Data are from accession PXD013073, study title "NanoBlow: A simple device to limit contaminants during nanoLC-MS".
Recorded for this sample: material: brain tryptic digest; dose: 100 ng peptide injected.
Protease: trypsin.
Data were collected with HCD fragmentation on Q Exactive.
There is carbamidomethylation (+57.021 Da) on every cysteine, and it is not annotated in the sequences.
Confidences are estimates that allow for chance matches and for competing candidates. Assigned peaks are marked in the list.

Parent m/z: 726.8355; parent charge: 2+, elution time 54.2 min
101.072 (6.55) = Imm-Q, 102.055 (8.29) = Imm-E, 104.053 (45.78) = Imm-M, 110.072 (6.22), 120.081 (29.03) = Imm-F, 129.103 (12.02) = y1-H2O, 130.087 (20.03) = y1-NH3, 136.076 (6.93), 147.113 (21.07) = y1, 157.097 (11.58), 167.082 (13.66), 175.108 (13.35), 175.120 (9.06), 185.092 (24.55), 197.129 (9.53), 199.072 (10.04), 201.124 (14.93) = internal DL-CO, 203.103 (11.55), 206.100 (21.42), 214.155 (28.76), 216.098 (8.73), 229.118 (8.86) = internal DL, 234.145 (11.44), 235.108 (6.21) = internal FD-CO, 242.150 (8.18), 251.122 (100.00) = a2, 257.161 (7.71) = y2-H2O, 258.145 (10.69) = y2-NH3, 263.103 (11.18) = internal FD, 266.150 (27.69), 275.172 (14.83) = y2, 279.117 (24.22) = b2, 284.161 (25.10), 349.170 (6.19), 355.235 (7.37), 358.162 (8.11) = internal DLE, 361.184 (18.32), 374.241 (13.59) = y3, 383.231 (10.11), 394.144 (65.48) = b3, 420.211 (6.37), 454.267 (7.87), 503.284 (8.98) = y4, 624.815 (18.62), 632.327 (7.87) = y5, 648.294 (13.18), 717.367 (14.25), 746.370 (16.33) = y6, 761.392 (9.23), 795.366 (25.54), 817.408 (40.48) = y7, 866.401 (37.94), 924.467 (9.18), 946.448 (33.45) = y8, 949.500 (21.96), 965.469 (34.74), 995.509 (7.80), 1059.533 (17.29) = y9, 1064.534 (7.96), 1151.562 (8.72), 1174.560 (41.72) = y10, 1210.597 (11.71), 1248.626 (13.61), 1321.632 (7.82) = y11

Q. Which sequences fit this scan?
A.
1) MFDLEANEEVQK	near certain, 99%
Likely co-fragmented peptide: TTPSVVAFTADGER (2+), giving y1 175.120, b2 203.103, y3 361.184, y6 648.294, y7 795.366, y8 866.401, y9 965.469, y10 1064.534, y12 1248.626